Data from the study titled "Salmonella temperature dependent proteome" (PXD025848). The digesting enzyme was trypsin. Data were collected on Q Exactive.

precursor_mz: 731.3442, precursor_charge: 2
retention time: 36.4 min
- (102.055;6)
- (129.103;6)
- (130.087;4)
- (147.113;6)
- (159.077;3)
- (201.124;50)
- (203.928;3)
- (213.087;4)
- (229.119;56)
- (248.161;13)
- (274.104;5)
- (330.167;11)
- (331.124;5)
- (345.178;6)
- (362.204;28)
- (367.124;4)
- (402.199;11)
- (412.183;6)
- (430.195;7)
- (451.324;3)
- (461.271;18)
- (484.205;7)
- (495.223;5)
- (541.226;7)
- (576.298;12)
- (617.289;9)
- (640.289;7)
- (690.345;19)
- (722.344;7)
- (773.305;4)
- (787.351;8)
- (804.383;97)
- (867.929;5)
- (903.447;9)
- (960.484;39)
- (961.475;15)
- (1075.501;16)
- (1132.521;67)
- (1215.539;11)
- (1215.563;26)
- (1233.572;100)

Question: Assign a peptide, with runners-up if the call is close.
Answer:
- VETGN[Deamidated]GVNNDVNTK, 98%

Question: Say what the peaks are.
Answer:
- 147.113: y1
- 248.161: y2
- 362.204: y3
- 461.271: y4
- 576.298: y5
- 690.345: y6
- 804.383: y7
- 903.447: y8
- 960.484: y9
- 1075.501: y10
- 1132.521: y11
- 1233.572: y12
- 617.289: y12^2
- 229.119: b2
- 330.167: b3
- 129.103: y1-18
- 130.087: y1-17
- 345.178: y3-17
- 787.351: y7-17
- 1215.563: y12-18
- 484.205: b5-18
- 541.226: b6-18
- 640.289: b7-18
- 201.124: a2
- 722.344: parent-18^2
- 159.077: int TG
- 274.104: int TGN[Deamidated]
- 331.124: int TGN[Deamidated]G
- 430.195: int DVNT
- 102.055: imm. E

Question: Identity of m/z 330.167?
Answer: m/z 330.167 = b3; the first 3 residues (VET), charge 1+.